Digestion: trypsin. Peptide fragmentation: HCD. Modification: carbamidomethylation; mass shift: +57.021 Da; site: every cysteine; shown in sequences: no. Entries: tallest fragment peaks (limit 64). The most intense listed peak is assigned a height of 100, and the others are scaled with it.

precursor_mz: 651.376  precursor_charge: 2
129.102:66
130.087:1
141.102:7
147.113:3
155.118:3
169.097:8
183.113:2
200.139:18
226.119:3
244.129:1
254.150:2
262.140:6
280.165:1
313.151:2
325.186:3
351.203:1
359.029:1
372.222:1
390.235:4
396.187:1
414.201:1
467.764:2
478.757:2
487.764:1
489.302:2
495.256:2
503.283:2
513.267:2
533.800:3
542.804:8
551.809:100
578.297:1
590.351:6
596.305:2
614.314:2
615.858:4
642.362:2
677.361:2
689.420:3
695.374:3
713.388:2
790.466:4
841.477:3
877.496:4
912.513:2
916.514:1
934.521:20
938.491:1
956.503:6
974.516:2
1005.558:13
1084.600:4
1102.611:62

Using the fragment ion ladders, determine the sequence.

The uncharged mass of the precursor at m/z 651.376 (2+) is 1300.737 Da.

y ladder from the C-terminus, baseline water + proton = 19.018:
y1 147.113: +128.095 = K
y2 262.140: +115.027 = D
y3 390.235: +128.095 = K
y4 489.302: +99.067 = V
y5 590.351: +101.049 = T
y6 689.420: +99.069 = V
y7 790.466: +101.046 = T
y8 877.496: +87.030 = S
y9 934.521: +57.025 = G
y10 1005.558: +71.037 = A
y11 1102.611: +97.053 = P
MH+ minus the last y ion: 199.13 = a gap that may be A + K (this step gives no order)

We read the b series from the N-terminus, starting from a proton (1.007):
b2 200.139: +199.132 = a gap that may be A + K (this step gives no order)
b? 912.513: +712.374 = a stretch of undetermined residues
Between the last b ion and the whole peptide (MH+ - H2O): 371.22 = a stretch of undetermined residues

So far the sequence reads (199.132 Da)PAGSTVTVKDK, with masses in place of the unread parts.

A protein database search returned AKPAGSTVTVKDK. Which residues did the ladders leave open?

AK accounts for the 199.132 gap (calc. 199.132).
Whole peptide: calculated 1300.735 Da, measured 1300.737.

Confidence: high
Fragment matches: 129.102 y1-18 | 130.087 y1-17 | 141.102 PA-28 internal | 147.113 y1 | 169.097 PA internal | 183.113 b2-17 | 200.139 b2 | 226.119 PAG internal | 244.129 y2-18 | 262.140 y2 | 280.165 b3-17 | 313.151 PAGS internal | 351.203 b4-17 | 372.222 y3-18 | 390.235 y3 | 414.201 PAGST internal | 467.764 y9(2+) | 489.302 y4 | 495.256 b6-17 | 503.283 y10(2+) | 513.267 PAGSTV internal | 542.804 y11-18(2+) | 551.809 y11(2+) | 590.351 y5 | 596.305 b7-17 | 615.858 y12(2+) | 689.420 y6 | 695.374 b8-17 | 790.466 y7 | 877.496 y8 | 912.513 b10 | 916.514 y9-18 | 934.521 y9 | 1005.558 y10 | 1084.600 y11-18 | 1102.611 y11